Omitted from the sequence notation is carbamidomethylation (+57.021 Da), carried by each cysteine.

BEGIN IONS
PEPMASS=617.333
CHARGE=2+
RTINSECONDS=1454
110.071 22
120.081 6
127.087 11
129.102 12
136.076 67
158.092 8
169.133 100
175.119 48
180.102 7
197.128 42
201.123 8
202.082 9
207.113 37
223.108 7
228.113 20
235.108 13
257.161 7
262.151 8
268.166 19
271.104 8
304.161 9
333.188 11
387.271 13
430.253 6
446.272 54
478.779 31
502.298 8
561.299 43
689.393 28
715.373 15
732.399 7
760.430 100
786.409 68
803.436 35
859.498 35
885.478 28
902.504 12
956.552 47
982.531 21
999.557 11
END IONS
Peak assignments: 175.119 -> y1; 262.151 -> y2; 333.188 -> y3; 446.272 -> y4; 561.299 -> y5; 689.393 -> y6; 760.430 -> y7; 859.498 -> y8; 430.253 -> y8^2; 956.552 -> y9; 478.779 -> y9^2; 158.092 -> y1-17; 169.133 -> internal-PV-28; 197.128 -> internal-PV; 268.166 -> internal-APV; 136.076 -> Y immonium
Shortlist: {"[+43.0058]-YAPVAKDLASR": "80%", "YAPVAK[+43.0058]DLASR": "10%"}
Same sequence; the site is what is uncertain.
From protein: Succinate dehydrogenase [ubiquinone] flavoprotein subunit, mitochondrial (O3P69_009343, A0AAW0TBB0)
Location: 333-343
Species: Scylla paramamosain
Measured neutral mass: 1232.651 Da

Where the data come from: Species sampled: Scylla paramamosain. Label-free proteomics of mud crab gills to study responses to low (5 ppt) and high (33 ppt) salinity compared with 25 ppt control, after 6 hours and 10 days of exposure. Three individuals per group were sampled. Protease used: trypsin. Data were collected with HCD fragmentation on Orbitrap Fusion Lumos.